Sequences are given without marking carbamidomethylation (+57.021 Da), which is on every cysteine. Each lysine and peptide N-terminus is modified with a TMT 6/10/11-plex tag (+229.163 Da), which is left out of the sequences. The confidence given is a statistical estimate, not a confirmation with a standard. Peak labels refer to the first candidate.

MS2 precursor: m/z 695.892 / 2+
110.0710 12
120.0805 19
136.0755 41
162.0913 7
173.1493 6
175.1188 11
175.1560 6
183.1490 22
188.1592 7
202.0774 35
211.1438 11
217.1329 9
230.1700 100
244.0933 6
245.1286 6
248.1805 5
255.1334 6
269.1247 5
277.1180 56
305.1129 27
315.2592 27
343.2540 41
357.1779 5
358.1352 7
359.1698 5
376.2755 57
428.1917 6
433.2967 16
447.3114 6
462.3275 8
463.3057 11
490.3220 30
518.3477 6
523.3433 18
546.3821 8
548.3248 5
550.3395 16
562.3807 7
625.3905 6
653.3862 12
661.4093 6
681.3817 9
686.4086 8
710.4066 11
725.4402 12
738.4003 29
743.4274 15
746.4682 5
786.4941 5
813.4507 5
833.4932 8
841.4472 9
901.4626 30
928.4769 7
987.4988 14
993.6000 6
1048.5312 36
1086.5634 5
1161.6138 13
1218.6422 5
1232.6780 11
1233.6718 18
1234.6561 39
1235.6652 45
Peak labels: 376.2755 = y1 +K; 463.3057 = y2 +S; 550.3395 = y3 +S; 681.3817 = y4 +M; 738.4003 = y5 +G; 901.4626 = y6 +Y; 1048.5312 = y7 +F; 343.2540 = b1 +L; 490.3220 = b2 +F; 653.3862 = b3 +Y; 710.4066 = b4 +G; 841.4472 = b5 +M; 928.4769 = b6 +S; 315.2592 = a1; 462.3275 = a2; 625.3905 = a3; 813.4507 = a5; 120.0805 = immonium F; 136.0755 = immonium Y; 230.1700 = whole tag
Possible identities:
- LFYGMSSK, probability 0.99
Mods: only the fixed ones | Monoisotopic mass: 1389.7732 Da | Matched intensity: 48% | Bond coverage: 7 of 7 | Observed mass: 1389.769 Da | Stretches of unproven order: none

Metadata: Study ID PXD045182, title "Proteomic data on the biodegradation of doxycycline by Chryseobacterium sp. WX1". Derived from Chryseobacterium sp. P567. Conditions of this sample: strain: WX1; material: cells; time: 24 h; medium: doxycycline degradation medium. Enzyme: trypsin. Note that the data were acquired on Orbitrap Exploris 480 with HCD fragmentation.